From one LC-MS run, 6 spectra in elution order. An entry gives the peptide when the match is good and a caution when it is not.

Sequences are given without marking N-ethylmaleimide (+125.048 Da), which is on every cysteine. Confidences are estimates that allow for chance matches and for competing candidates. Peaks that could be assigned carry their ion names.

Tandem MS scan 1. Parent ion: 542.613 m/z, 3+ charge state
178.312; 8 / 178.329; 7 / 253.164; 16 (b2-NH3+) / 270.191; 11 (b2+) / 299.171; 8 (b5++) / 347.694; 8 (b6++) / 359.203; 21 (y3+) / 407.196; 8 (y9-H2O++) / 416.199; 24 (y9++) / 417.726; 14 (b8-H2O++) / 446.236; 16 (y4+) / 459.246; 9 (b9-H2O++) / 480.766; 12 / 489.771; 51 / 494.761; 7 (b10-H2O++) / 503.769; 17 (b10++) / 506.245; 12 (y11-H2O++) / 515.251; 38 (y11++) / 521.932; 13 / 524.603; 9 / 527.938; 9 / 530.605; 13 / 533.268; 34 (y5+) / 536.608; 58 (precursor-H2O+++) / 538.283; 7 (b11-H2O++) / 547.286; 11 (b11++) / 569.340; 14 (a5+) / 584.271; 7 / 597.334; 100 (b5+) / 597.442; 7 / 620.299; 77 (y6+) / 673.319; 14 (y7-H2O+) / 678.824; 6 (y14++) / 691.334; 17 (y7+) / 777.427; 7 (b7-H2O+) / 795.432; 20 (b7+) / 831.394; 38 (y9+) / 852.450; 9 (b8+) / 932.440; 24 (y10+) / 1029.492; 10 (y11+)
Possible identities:
- IRPTEPTGT[-18.0106]ASSSPSR 85%
- something unlisted 15%

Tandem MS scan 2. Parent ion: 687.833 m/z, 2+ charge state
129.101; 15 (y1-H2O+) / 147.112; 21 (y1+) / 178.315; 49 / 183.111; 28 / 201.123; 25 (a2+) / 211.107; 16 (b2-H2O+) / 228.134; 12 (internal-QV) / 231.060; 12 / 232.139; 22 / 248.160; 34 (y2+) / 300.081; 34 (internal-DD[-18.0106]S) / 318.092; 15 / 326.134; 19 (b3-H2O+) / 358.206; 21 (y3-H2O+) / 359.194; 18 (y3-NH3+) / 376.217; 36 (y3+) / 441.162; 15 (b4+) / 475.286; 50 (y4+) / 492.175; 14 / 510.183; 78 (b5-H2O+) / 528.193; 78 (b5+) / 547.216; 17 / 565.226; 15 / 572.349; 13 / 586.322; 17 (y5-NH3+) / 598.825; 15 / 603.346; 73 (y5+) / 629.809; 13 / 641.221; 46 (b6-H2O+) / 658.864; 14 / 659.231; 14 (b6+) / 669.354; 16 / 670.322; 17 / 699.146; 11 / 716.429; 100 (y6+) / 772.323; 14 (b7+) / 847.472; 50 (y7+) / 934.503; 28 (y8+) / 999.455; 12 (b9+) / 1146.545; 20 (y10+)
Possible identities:
- EVDD[-18.0106]SMLQVQTK 50%
- EVD[-18.0106]DSMLQVQTK 35%
- something unlisted 15%

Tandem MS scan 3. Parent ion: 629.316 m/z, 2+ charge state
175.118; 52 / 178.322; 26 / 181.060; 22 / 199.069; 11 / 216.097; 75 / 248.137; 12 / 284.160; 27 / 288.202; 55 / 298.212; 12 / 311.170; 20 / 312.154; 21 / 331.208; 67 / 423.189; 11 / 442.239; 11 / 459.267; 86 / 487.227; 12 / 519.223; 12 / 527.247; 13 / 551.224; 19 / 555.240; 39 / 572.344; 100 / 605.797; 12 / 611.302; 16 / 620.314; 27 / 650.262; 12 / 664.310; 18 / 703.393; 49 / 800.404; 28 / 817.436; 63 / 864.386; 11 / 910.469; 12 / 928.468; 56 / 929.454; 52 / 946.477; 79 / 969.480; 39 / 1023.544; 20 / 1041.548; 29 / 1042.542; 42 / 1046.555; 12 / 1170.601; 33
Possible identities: no confident match

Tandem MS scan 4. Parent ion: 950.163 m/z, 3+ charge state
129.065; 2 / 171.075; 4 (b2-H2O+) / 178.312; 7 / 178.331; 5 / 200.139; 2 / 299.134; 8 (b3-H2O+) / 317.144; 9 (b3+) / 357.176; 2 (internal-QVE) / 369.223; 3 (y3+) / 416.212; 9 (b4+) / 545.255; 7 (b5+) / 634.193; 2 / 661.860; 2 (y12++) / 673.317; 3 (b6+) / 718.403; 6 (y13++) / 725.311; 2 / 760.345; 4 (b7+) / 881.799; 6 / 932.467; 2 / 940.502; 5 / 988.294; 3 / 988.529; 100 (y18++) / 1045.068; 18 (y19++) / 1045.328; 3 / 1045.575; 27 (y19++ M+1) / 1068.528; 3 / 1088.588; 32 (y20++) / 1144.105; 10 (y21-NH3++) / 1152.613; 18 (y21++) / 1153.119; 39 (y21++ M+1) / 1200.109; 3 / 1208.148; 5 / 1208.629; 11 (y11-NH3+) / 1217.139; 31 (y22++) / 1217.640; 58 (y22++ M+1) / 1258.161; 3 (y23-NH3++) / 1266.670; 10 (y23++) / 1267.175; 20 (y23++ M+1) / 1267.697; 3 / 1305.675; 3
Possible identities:
- STQVEQSLPSQVELPESVQVGTRPPR 90%

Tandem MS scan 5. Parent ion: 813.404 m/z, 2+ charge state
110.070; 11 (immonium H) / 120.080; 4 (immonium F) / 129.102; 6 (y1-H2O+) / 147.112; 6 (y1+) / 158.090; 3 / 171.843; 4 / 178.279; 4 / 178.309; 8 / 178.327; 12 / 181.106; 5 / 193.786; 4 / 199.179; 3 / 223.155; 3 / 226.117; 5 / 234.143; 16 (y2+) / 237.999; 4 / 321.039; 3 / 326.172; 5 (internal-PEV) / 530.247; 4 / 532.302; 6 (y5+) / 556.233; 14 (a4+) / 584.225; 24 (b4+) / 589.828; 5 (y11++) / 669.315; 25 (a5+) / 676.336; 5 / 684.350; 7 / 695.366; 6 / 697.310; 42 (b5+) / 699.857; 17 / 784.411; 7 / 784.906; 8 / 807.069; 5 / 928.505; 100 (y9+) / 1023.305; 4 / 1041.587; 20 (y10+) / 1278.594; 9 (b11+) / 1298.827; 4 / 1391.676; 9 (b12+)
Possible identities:
- FCAHLPEVANAISK selected as M+1 90%

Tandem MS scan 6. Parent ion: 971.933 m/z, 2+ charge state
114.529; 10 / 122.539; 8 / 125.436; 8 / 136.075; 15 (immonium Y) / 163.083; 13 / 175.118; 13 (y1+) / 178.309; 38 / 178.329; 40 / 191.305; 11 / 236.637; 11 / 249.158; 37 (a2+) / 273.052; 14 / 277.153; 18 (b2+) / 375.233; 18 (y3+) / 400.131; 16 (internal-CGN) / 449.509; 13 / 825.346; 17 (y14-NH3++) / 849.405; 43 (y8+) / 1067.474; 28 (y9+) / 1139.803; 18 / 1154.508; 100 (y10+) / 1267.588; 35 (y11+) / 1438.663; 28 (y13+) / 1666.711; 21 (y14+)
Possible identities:
- IYCGNLSW[+31.9898]GTNSDSLR 90%

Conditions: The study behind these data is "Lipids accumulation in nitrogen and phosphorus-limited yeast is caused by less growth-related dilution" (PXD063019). The study's record names Yarrowia lipolytica and Rhodotorula toruloides. Proteins were cut into peptides with trypsin. For these spectra the fragmentation method was HCD.